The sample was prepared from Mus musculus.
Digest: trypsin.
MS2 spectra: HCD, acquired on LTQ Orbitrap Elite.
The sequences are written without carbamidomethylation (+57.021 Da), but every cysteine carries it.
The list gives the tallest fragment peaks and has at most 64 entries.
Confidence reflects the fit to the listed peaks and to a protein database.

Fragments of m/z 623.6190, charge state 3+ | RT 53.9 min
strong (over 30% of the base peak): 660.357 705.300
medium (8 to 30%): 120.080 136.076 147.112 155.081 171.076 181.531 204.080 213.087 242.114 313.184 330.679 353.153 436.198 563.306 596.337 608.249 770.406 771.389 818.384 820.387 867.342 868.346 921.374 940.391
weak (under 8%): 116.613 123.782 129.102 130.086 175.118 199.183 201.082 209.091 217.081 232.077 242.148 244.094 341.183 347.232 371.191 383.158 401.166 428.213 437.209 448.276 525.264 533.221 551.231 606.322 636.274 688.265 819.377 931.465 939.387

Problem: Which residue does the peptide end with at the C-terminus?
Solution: It is arginine (R).

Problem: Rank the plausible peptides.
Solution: CAPGFYGNALLPGN(deam)CTR
Match probability: 98%
Other candidates: nothing close

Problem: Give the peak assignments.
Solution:
- 120.080: imm F
- 136.076: imm Y
- 155.081: PG internal
- 175.118: y1
- 204.080: a2
- 232.077: b2
- 353.153: y6 2+
- 436.198: y3
- 533.221: b5
- 551.231: y4
- 608.249: y5
- 636.274: PGFYGN internal
- 688.265: y6-NH3
- 705.300: y6
- 818.384: y7
- 819.377: y15 2+
- 867.342: b8
- 868.346: b8 13C
- 921.374: b9-NH3
- 931.465: y8

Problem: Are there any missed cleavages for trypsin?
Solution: It has none.

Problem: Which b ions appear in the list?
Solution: b2, b5 and b8.

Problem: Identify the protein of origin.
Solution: Laminin subunit alpha-5 (Lama5, Q61001), residues 2008 to 2024.